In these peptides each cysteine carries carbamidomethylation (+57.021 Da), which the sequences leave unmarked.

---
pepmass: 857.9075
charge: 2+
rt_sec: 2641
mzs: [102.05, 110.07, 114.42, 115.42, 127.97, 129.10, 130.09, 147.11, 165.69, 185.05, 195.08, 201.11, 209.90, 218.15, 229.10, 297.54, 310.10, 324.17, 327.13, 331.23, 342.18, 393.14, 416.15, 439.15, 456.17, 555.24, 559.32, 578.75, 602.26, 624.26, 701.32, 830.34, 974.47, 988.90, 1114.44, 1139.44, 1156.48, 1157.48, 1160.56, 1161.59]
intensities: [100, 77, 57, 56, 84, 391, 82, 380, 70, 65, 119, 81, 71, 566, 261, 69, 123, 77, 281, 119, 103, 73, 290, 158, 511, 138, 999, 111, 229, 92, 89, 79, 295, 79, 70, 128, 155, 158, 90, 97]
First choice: (+26.02)-QGDEVSVHYDPMIAK (0.85)
Matched intensity: 81%
Bonds covered: 8 of 14
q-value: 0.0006
Protein match: Methylcrotonoyl-CoA carboxylase subunit alpha, mitochondrial (MCCC1, Q96RQ3)
Position in protein: 422-436
Species: Homo sapiens
Neutral mass: 1713.800 Da
Order not fixed by the main ion series: Q1-D3, S6-V7, H8-D10, P11-M12
Ion assignments: E immonium at 102.05; H immonium at 110.07; y1-H2O at 129.10; y1-NH3 at 130.09; y1 at 147.11; b2-NH3 at 195.08; int PM-CO at 201.11; y2 at 218.15; int PM at 229.10; b3-NH3 at 310.10; int SVH at 324.17; b3 at 327.13; y3 at 331.23; int PMI at 342.18; int HYD at 416.15; b4-NH3 at 439.15; b4 at 456.17; b5 at 555.24; y5 at 559.32; b10²⁺ at 578.75; b6-H2O at 624.26; y8 at 974.47; b10 at 1156.48; b10 M+1 at 1157.48; y10 at 1160.56

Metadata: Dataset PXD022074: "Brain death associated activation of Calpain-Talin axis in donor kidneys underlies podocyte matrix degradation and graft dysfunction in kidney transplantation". This sample is of Homo sapiens origin. Experimental condition: run type: fraction series; material: kidney cortex biopsy, pooled; fraction: gel slice 10. Digestion enzyme: trypsin. The instrument was Q Exactive HF.